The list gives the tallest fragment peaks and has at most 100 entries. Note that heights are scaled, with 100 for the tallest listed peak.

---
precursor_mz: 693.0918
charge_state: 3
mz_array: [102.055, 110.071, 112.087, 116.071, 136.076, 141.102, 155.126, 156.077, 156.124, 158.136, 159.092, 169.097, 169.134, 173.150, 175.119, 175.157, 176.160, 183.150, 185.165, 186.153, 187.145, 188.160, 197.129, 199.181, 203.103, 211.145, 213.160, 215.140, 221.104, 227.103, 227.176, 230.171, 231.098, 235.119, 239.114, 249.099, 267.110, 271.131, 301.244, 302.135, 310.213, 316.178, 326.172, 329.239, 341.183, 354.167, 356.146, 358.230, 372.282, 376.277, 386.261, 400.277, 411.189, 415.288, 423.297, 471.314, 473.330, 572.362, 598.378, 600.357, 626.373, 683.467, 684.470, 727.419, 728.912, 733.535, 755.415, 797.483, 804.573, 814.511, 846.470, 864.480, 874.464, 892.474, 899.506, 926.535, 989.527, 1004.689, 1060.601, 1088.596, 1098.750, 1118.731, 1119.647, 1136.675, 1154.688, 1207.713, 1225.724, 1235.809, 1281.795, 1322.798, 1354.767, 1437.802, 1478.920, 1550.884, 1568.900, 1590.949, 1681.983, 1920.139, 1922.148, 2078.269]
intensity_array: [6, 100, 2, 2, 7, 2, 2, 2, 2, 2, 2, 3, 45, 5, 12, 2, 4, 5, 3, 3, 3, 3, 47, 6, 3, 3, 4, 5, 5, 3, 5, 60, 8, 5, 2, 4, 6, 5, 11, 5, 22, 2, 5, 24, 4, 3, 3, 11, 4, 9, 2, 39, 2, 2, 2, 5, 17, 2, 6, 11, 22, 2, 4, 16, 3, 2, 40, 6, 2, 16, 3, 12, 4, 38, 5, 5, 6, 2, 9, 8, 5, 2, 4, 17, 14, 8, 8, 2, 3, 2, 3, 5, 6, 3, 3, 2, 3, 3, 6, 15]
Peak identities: imm(E) at 102.055; imm(Y) at 136.076; cleaved tag at 230.171; b1 at 358.230; y1 at 376.277; b2 at 471.314; a3 at 572.362; b3 at 600.357; y2 at 733.535; y3 at 804.573; y5 at 1004.689; y6 at 1118.731; y7 at 1281.795
Peptide call: (tmt)-QLEPVYNSLAK(tmt)K(tmt), 90%
Chemical formula: C87[13C]12H164N19[15N]3O25
Monoisotopic mass: 2076.2552 Da
Precursor mass error: -0.8 ppm
Matched intensity: 14%
Bonds covered: 9 of 11
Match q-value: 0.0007
From protein: Protein disulfide-isomerase A4 (PDIA4, P13667)
Position in protein: 560-571
Precursor neutral mass: 2076.254 Da

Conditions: The specimen is from Homo sapiens. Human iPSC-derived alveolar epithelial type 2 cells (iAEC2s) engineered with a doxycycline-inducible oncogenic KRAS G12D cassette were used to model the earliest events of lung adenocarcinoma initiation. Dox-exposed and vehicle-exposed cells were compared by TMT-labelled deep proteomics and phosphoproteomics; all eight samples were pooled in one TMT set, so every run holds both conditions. Experimental condition: strain: iPSC line with NKX2-1 GFP and SFTPC tdTomato reporters; material: iPSC-derived alveolar epithelial type 2 cells; genotype: doxycycline-inducible KRAS G12D in AAVS1; extract: whole proteome; tmt mix: doxycycline vs vehicle. Digestion: trypsin. Instrument: Q Exactive HF-X. Note that fragments of known charge are reported as if singly charged.